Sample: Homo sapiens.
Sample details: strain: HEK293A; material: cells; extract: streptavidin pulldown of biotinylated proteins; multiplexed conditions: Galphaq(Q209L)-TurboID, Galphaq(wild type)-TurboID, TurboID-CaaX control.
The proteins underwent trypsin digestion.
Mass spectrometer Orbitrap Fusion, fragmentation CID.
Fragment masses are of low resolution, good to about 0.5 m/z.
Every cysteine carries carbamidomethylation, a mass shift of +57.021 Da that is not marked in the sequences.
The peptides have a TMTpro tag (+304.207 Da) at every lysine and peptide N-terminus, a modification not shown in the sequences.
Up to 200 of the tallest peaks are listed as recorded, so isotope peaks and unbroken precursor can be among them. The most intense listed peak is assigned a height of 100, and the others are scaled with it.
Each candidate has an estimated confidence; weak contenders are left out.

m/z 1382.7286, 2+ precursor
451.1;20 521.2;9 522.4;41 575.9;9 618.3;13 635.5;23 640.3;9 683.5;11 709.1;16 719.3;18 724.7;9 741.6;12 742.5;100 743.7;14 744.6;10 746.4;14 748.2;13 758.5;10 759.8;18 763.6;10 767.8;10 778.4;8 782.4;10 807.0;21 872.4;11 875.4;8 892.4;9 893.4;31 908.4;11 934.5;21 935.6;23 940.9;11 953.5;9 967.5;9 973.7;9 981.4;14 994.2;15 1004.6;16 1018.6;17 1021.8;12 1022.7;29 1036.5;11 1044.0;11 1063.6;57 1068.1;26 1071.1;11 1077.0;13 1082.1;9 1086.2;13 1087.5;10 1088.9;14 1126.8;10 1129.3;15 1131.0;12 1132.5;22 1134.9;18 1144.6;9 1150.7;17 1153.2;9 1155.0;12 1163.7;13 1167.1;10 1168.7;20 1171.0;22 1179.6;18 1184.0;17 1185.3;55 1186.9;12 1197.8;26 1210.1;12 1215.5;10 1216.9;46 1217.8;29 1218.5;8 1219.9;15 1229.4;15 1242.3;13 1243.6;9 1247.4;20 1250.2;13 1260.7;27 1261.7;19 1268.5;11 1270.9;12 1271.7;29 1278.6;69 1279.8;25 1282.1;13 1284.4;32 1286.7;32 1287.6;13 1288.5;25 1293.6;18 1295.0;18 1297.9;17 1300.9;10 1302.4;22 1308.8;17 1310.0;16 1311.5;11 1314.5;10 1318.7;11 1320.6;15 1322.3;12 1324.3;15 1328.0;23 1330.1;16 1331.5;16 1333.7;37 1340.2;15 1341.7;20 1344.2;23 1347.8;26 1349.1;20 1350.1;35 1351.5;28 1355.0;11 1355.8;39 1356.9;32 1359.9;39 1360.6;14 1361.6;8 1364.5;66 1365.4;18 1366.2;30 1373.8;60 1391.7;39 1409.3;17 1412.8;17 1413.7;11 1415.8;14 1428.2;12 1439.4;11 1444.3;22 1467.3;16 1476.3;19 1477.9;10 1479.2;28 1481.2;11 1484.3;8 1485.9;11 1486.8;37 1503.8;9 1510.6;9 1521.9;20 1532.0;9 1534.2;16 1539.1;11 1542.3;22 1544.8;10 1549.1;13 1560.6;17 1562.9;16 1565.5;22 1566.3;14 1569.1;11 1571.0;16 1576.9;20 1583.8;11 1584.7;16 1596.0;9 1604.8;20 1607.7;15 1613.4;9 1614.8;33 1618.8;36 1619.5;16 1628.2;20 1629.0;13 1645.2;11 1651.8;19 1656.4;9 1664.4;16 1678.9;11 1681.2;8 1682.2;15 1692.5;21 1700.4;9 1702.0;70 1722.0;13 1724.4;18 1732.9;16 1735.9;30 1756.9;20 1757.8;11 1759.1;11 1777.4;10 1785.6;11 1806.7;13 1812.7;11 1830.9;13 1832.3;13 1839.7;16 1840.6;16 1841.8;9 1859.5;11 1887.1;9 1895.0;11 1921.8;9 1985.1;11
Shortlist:
- AELTSQESQISTYEEELAK (99%)
Theoretical neutral mass: 2763.4311 Da
Intensity explained: 18%
Backbone bonds with an ion: 12 of 18
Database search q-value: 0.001
Protein: Epidermal growth factor receptor substrate 15 (EPS15, P42566)
Protein positions: 431-449
Interpreted peaks:
y2 522.4
y3 635.5
y5 893.4
y6 1022.7
y8 1286.7
y10 1486.8
y11 1614.8
y12 1702.0
y13 1830.9
b3 618.3
b4 719.3
b6 934.5
b7 1063.6
b8 1150.7
b9 1278.6
b10 1391.7
b8-H2O 1132.5
b9-H2O 1260.7
b9-H2O+i 1261.7
b9+i 1279.8
y8+i 1287.6